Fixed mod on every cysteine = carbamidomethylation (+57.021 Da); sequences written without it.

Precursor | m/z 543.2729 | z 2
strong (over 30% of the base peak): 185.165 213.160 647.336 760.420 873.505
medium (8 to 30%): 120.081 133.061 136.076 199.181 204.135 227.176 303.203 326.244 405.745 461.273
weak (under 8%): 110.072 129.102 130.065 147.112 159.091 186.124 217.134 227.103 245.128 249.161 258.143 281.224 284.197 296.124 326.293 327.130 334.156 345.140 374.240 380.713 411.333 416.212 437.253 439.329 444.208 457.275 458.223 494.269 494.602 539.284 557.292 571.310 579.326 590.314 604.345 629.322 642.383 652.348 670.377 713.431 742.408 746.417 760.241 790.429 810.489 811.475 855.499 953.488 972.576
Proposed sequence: KGTAVFWYN, 0.45
Annotation:
- 120.081: F immonium
- 133.061: y1
- 136.076: Y immonium
- 159.091: W immonium
- 186.124: b2
- 296.124: y2
- 457.275: b5
- 604.345: b6
- 790.429: b7
- 953.488: b8

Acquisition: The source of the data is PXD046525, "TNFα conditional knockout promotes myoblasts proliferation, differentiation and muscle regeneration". The sample was prepared from Mus musculus. Recorded for this sample: material: primary myoblasts; genotype: floxed control (Tnf flox); time: 2 days differentiation; extract: cytoplasmic protein fraction. Proteins were cut into peptides with trypsin. The instrument was Orbitrap Exploris 480, and the fragmentation method was HCD.